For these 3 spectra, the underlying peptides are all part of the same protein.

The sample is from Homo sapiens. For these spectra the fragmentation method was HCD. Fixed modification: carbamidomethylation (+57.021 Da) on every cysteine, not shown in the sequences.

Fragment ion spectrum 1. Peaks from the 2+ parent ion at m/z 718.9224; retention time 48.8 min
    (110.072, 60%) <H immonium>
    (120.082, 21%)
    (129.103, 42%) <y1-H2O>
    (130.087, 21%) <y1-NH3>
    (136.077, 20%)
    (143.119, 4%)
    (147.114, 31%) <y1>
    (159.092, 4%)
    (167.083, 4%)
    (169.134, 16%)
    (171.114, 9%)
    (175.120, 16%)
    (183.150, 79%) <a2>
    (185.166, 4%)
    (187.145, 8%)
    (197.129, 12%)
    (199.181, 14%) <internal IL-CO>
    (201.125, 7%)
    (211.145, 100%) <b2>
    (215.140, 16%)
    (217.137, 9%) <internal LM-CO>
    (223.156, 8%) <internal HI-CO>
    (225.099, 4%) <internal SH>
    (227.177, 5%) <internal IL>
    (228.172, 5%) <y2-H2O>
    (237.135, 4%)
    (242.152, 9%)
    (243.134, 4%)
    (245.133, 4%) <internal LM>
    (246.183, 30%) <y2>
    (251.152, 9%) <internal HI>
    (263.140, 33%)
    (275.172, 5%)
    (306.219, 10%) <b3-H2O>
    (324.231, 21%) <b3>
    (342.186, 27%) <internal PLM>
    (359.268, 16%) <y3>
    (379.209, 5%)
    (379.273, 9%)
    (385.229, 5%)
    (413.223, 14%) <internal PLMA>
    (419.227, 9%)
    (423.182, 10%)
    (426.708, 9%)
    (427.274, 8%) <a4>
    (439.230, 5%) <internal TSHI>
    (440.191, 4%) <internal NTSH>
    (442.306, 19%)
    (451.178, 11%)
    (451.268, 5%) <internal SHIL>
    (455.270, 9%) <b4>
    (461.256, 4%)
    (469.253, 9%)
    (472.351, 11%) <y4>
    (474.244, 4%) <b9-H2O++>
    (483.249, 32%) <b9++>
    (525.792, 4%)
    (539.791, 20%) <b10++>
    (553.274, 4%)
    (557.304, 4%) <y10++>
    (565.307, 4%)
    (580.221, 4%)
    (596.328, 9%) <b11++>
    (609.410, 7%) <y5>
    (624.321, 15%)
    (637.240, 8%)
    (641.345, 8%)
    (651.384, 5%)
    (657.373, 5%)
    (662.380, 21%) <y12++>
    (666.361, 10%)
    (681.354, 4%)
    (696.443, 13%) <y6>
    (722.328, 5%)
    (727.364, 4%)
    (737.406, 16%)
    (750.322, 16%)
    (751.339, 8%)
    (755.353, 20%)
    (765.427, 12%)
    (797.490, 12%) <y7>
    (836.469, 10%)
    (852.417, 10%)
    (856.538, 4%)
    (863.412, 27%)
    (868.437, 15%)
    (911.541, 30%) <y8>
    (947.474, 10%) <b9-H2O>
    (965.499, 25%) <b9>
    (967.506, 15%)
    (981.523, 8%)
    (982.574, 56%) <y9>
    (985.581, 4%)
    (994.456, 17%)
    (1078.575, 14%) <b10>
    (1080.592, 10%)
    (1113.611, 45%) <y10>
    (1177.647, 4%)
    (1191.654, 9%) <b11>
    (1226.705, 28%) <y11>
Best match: LPLMANTSHILVK - 99%

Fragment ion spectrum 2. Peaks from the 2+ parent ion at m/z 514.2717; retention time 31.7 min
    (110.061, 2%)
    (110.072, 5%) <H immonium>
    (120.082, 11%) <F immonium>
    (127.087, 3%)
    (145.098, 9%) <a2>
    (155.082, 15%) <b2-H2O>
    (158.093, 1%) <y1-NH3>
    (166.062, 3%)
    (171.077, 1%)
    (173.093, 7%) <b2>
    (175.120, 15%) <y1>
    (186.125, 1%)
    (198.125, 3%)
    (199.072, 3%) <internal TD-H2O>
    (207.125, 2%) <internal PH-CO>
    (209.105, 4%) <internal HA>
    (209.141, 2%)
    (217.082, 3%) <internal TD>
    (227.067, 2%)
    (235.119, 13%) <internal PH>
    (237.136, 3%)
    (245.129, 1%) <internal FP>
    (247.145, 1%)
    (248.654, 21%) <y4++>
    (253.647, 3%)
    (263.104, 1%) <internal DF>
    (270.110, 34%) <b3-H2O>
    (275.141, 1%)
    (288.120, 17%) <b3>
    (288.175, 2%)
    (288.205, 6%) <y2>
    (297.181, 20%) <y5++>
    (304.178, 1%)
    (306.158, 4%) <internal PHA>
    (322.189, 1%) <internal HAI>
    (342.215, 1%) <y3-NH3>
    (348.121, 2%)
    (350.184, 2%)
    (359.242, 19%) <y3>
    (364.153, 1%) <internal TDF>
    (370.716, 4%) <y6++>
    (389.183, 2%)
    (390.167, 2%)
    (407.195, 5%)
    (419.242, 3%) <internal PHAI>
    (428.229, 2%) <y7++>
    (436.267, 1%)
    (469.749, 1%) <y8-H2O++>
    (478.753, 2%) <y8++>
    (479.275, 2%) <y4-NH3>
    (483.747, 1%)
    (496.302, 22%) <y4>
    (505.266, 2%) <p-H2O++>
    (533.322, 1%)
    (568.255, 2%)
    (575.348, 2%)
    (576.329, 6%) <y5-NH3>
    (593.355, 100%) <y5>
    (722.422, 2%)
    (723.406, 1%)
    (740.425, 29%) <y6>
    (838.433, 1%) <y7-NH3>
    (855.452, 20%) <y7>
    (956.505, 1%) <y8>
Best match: ATDFPHAIR - 99%

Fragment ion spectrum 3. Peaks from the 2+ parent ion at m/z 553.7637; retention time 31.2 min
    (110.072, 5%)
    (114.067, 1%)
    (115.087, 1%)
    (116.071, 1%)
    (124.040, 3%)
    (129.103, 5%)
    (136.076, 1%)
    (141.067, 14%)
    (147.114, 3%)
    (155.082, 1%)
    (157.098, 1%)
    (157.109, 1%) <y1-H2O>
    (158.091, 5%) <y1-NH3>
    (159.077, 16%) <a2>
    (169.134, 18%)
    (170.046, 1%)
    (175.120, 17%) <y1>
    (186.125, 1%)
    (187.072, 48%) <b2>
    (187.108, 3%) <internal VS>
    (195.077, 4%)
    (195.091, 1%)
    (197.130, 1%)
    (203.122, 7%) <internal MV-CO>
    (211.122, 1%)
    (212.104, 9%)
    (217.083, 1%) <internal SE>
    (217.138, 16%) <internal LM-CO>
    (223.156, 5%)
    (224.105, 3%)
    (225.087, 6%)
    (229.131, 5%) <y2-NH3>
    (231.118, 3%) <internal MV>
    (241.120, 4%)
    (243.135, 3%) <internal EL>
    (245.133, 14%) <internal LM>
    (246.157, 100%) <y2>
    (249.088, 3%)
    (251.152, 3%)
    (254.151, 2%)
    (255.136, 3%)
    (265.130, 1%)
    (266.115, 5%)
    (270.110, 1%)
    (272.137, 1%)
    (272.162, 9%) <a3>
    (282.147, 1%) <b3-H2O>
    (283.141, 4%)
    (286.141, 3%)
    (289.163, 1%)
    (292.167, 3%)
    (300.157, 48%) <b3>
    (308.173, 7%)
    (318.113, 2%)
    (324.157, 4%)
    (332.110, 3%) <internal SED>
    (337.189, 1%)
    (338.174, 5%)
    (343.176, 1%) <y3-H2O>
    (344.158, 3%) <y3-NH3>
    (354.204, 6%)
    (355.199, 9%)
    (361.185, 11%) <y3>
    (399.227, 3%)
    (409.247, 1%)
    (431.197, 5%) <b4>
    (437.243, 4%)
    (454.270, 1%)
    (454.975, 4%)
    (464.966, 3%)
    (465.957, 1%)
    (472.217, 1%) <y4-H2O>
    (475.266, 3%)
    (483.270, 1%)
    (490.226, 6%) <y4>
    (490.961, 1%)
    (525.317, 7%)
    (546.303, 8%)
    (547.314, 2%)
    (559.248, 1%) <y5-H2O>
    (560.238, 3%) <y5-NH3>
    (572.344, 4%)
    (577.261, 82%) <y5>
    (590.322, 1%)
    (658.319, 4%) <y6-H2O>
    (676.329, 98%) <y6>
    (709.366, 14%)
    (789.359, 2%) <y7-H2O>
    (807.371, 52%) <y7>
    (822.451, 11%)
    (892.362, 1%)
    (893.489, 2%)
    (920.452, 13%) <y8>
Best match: GELMVSEDAR - 99%

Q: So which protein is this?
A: Aminopeptidase O (AOPEP, Q8N6M6).

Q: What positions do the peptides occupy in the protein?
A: LPLMANTSHILVK (12-24), ATDFPHAIR (237-245), GELMVSEDAR (781-790).

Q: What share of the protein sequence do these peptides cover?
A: 32 of 819 residues covered (4%).